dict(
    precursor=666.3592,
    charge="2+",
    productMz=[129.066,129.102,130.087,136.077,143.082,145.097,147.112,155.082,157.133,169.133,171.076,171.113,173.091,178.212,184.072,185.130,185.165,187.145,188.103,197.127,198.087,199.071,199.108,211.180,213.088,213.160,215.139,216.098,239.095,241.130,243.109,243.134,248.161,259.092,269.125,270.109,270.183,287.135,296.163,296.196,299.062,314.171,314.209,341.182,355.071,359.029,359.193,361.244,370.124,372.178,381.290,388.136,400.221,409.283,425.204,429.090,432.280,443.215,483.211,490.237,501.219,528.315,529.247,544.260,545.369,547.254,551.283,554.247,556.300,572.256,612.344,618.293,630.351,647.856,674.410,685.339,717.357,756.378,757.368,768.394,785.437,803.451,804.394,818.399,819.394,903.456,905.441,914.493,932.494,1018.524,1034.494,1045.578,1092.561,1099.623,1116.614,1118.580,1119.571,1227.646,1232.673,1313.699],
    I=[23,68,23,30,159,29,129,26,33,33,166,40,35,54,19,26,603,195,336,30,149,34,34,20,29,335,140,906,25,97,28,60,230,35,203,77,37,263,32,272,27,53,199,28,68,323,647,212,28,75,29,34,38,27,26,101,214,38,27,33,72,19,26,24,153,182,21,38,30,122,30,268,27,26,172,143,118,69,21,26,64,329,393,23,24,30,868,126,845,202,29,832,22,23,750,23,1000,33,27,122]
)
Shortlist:
1. NTALEEELALTK (prob. 99%)
Formula: C57H98N14O22
Precursor mass error: +4.4 ppm
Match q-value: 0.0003
Annotated peaks: y1-H2O 129.102, y1-NH3 130.087, int TA-CO 145.097, y1 147.112, int TA-H2O 155.082, int AL-CO 157.133, int TA 173.091, int AL 185.130, int LT-CO 187.145, a2 188.103, int LT-H2O 197.127, b2-H2O 198.087, b2-NH3 199.071, int LT 215.139, b2 216.098, int LE 243.134, y2 248.161, int EE 259.092, b3-H2O 269.125, b3-NH3 270.109, b3 287.135, int ALE-H2O 296.163, int ALE 314.171, y3 361.244, int EEE-H2O 370.124, int LEE 372.178, int EEE 388.136, b4 400.221, y4 432.280, int ALEE 443.215, int LEEE 501.219, y5 545.369, y6 674.410, y7-H2O 785.437, y7 803.451, y8 932.494, y9 1045.578, y10 1116.614

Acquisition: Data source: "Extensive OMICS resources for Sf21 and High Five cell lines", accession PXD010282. Species in the dataset: Spodoptera frugiperda and Trichoplusia ni. Protease: trypsin. Fragments with a clear isotope pattern were recalculated as singly charged ions.